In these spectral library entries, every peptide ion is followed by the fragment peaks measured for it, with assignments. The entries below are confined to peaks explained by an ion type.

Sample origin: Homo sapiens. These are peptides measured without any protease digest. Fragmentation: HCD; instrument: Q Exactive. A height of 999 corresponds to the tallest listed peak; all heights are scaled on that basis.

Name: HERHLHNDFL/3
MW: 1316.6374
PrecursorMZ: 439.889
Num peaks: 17
102.055 70 immonium E
110.072 999 immonium H
120.081 239 immonium F
132.102 167 y(1)
239.114 206 a(2)
249.098 143 b(2)-H2O
267.109 484 b(2)
280.638 49 b(4)++
337.181 82 b(5)++
405.198 70 b(3)-H2O
423.213 47 b(3)
520.245 248 b(8)++
536.292 45 int ERHL
560.268 103 b(4)
645.358 74 a(5)
656.324 52 b(5)-NH3
673.352 193 b(5)
Confidence: 90%

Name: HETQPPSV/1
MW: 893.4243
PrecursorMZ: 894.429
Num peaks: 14
70.066 21 immonium P
101.071 12 immonium Q
110.072 199 immonium H
185.093 15 int PS
267.108 141 b(2)
302.172 64 y(3)
368.158 20 b(3)
399.224 999 y(4)
478.205 138 b(4)-H2O
496.215 429 b(4)
509.272 18 y(5)-H2O
575.259 24 b(5)-H2O
593.270 58 b(5)
876.420 92 p-H2O
Confidence: 98%

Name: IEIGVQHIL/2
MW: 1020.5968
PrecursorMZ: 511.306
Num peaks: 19
72.081 231 immonium V
84.045 49 immonium E-H2O
86.097 999 immonium L/I
101.071 53 immonium Q
102.055 54 immonium E
110.072 31 immonium H
132.102 275 y(1)
215.139 350 a(2)
243.134 452 b(2)
251.150 29 int HI
382.245 81 y(3)
389.220 17 b(7)++
390.244 32 y(7)++
422.215 48 int GVQH
493.281 25 y(4)-NH3
609.374 20 y(5)
666.393 141 y(6)
779.477 175 y(7)
908.522 50 y(8)
Confidence: 99%

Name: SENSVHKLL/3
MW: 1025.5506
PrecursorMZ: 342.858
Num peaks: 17
72.081 374 immonium V
84.045 273 immonium E-H2O
84.081 112 immonium K-NH3
86.097 999 immonium L/I
87.056 50 immonium N
102.055 91 immonium E
110.072 126 immonium H
132.102 215 y(1)
189.087 170 a(2)
217.082 60 b(2)
227.175 37 y(2)-H2O
348.722 45 y(6)++
373.280 34 y(3)
397.230 40 y(7)-NH3++
405.745 67 y(7)++
461.261 63 y(8)-H2O++
510.341 76 y(4)
Confidence: 99%

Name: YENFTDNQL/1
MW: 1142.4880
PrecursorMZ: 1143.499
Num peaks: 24
86.097 408 immonium L/I
87.056 319 immonium N
120.081 282 immonium F
136.075 759 immonium Y
242.150 333 y(2)-H2O
260.160 297 y(2)
293.113 757 b(2)
374.202 295 y(3)
407.155 999 b(3)
459.184 638 int TDNQ
478.196 364 int NFTD
526.228 710 a(4)
554.226 895 b(4)
573.255 531 y(5)-NH3
590.282 501 y(5)
655.268 505 b(5)
753.268 277 b(6)-NH3
770.298 635 b(6)
834.368 304 y(7)-NH3
866.332 511 b(7)-H2O
867.318 581 b(7)-NH3
884.340 393 b(7)
995.373 823 b(8)-NH3
1012.399 782 b(8)
Confidence: 99%

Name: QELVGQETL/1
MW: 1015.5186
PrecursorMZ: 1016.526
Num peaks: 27
72.082 300 immonium V
86.097 395 immonium L/I
101.071 236 a(1)
258.109 588 b(2)
285.156 198 int VGQ
315.130 323 int GQE
371.192 999 b(3)
414.197 142 int VGQE
416.179 237 int GQET
452.252 282 b(4)-H2O
453.233 518 b(4)-NH3
470.260 589 b(4)
472.236 135 y(4)-H2O
510.259 231 b(5)-NH3
527.283 270 b(5)
529.264 353 y(5)-H2O
547.273 146 y(5)
628.336 225 y(6)-H2O
638.317 171 b(6)-NH3
646.342 312 y(6)
655.341 230 b(6)
759.425 255 y(7)
766.366 136 b(7)-H2O
767.356 281 b(7)-NH3
784.389 195 b(7)
885.431 128 b(8)
998.523 773 p-H2O
Confidence: 99%